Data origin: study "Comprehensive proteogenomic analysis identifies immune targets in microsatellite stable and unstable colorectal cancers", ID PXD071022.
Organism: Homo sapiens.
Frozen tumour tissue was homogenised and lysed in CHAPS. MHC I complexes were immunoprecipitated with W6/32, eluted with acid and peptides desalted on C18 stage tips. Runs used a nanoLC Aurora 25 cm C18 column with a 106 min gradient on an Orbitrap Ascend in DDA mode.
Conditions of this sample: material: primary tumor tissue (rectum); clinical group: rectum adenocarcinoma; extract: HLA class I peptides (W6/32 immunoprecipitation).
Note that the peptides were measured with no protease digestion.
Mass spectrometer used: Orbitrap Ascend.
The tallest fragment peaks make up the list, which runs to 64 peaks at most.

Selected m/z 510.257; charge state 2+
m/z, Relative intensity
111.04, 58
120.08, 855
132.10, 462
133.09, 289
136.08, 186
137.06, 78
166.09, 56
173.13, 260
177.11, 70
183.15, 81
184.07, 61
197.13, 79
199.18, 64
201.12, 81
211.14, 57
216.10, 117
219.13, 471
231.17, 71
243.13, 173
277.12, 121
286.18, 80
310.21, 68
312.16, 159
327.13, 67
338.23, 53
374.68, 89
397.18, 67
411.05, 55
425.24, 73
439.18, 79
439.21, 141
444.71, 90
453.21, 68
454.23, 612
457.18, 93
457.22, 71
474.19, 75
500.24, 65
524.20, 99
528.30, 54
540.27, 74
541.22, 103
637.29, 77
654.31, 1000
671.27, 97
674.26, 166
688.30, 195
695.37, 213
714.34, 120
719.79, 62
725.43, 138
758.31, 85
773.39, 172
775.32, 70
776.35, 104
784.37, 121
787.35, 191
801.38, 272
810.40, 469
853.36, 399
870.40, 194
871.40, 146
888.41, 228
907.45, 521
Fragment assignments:
imm. F 120.08
y1 132.10
a2 183.15
y2-H2O 201.12
b2 211.14
y2 219.13
b3 310.21
int(PVD) 312.16
b4 425.24
b5 540.27
int(PVDDN) 541.22
b6-NH3 637.29
b6 654.31
int(PVDDNF) 688.30
a7 773.39
b7 801.38
b8-H2O 870.40
b8 888.41
Possible peptides:
- LPVDDNFSL [0.99]
Modified residues: none
Chemical formula: C46H70N10O16
Calculated mass: 1018.4971 Da
Matched intensity: 42%
Protein match: Histidine decarboxylase (HDC, P19113)
Protein positions: 211-219
Species: Homo sapiens
Observed mass: 1018.499 Da
Order taken from the database: L1-P2